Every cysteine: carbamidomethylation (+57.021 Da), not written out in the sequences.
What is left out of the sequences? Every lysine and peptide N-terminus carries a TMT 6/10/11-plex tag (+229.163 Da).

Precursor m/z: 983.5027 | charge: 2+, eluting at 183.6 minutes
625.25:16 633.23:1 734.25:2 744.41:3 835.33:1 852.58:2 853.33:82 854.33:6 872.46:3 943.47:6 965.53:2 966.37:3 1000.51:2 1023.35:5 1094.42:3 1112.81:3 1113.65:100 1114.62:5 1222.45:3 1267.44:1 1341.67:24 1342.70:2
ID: AVSTGVQAGIPMPCFTT
ID confidence: 0.90
Formula: C83[13C]4H141N20[15N]O26S2; Monoisotopic mass: 1964.9903 Da; Error: +0.3 ppm; Explained intensity: 96%; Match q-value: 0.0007; Protein match: 6-phosphogluconate dehydrogenase, decarboxylating (PGD, P52209); Protein positions: 409-425; Organism: Homo sapiens; Precursor neutral mass: 1964.991 Da; Cleavage: one end was not made by the enzyme; Residues the ladder does not order: A1-V6, P11-M12, P13-T17
Assigned peaks:
625.25 16 y5
633.23 1 n/a
734.25 2 n/a
744.41 3 b6
835.33 1 y7-H2O
852.58 2 n/a
853.33 82 y7
854.33 6 y7 isotope
872.46 3 b7
943.47 6 b8
965.53 2 n/a
966.37 3 y8
1000.51 2 b9
1023.35 5 y9
1094.42 3 y10
1112.81 3 n/a
1113.65 100 b10
1114.62 5 b10 isotope
1222.45 3 y11
1267.44 1 n/a
1341.67 24 b12
1342.70 2 b12 isotope

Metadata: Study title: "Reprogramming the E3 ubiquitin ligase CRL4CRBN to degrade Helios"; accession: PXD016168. Taxon: Homo sapiens. Proteins were proteolysed with trypsin. Instrument and fragmentation method: Orbitrap Fusion Lumos, CID. Expect fragment mass errors of up to 0.5 m/z.